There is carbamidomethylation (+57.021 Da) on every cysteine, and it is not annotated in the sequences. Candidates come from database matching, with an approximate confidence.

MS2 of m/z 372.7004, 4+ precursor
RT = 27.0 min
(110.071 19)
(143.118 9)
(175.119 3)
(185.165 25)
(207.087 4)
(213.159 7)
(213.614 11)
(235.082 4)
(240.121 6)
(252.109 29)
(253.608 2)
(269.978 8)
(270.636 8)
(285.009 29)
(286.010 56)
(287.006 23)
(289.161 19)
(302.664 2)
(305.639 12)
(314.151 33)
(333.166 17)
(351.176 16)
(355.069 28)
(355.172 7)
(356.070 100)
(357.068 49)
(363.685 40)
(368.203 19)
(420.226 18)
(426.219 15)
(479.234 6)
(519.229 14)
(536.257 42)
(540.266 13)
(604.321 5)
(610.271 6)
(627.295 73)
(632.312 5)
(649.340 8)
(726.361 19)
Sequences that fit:
1. HNVQGIIVSNHGGR [99%]
Modified residues: none
Monoisotopic mass: 1486.7753 Da
Precursor error: -1.9 ppm
Backbone bonds with an ion: 11 of 13
Taxon: Homo sapiens
Interpreted peaks: 110.071 -> immonium H; 175.119 -> y_1; 185.165 -> IV-CO internal; 213.159 -> IV internal; 213.614 -> y_4++; 235.082 -> b_2-NH3; 240.121 -> b_4++; 252.109 -> b_2; 270.636 -> y_5++; 289.161 -> y_3; 305.639 -> y_6-NH3++; 314.151 -> y_6++; 333.166 -> b_3-H2O; 351.176 -> b_3; 355.172 -> y_7-NH3++; 363.685 -> y_7++; 420.226 -> y_8++; 426.219 -> y_4; 479.234 -> b_4; 519.229 -> b_5-NH3; 536.257 -> b_5; 540.266 -> y_5; 610.271 -> y_6-NH3; 627.295 -> y_6; 632.312 -> b_6-NH3; 649.340 -> b_6; 726.361 -> y_7

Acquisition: This sample is of Homo sapiens origin. Peptides were generated by digestion with trypsin. These are HCD spectra.